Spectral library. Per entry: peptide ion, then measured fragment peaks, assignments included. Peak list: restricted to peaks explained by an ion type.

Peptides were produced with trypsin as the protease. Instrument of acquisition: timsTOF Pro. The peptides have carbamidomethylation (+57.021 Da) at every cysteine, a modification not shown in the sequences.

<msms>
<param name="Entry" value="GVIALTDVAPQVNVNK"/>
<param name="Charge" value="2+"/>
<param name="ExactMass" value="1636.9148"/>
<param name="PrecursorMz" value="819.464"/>
<mz>270.18 341.22 401.20 426.31 454.30 474.27 555.35 573.33 670.38 675.87 751.43 769.44 781.42 798.45 822.47 840.49 852.45 869.48 968.55 1083.58 1184.62 1279.70 1297.70 1481.84</mz>
<y>9 44 6 8 16 17 14 4 8 3 8 6 6 100 6 19 8 68 14 28 20 3 13 6</y>
<ann>"b3" "b4" "int. ALTD" "a5" "b5" "y4" "b6" "y5" "b7" "y13-H2O(2+)" "b8-H2O" "b8" "y7-NH3" "y7" "b9-H2O" "b9" "y8-NH3" "y8" "y9" "y10" "y11" "y12-H2O" "y12" "y14"</ann>
</msms>
Probability correct: 0.99

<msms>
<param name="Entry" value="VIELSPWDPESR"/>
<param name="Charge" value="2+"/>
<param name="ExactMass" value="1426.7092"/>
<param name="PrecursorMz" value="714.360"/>
<mz>342.20 356.22 455.28 471.22 488.24 542.32 664.82 789.36 886.40 973.44 1086.52</mz>
<y>9 5 9 9 25 6 8 5 100 44 23</y>
<ann>"b3" "int. IEL" "b4" "y4-NH3" "y4" "b5" "y11(2+)" "y6" "y7" "y8" "y9"</ann>
</msms>
Probability correct: 0.99

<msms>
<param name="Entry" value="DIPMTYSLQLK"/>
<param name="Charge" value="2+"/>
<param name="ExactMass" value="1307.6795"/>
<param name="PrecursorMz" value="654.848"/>
<mz>201.12 229.10 352.15 370.24 371.23 388.26 492.27 501.34 580.24 588.37 751.43 852.48 965.50 983.52 1062.56 1080.57</mz>
<y>5 3 5 5 7 3 7 12 5 28 32 86 3 39 24 100</y>
<ann>"a2" "int. PM" "int. TYS" "y3-H2O" "y3-NH3" "y3" "y8(2+)" "y4" "int. PMTYS" "y5" "y6" "y7" "y8-H2O" "y8" "y9-H2O" "y9"</ann>
</msms>
Probability correct: 0.99

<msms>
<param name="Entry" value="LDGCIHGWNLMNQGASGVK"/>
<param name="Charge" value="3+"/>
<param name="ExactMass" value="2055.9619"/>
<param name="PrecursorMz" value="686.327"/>
<mz>372.23 390.23 518.29 583.77 646.35 696.31 743.36 760.39 891.43 1053.46 1166.54 1498.72 1828.87 1943.89</mz>
<y>22 22 100 25 89 38 26 82 91 69 22 33 39 35</y>
<ann>"y4-H2O" "y4" "y6" "b10(2+)" "y7" "b6" "y8-NH3" "y8" "y9" "b9" "b10" "y14" "y17" "y18"</ann>
</msms>
Probability correct: 0.99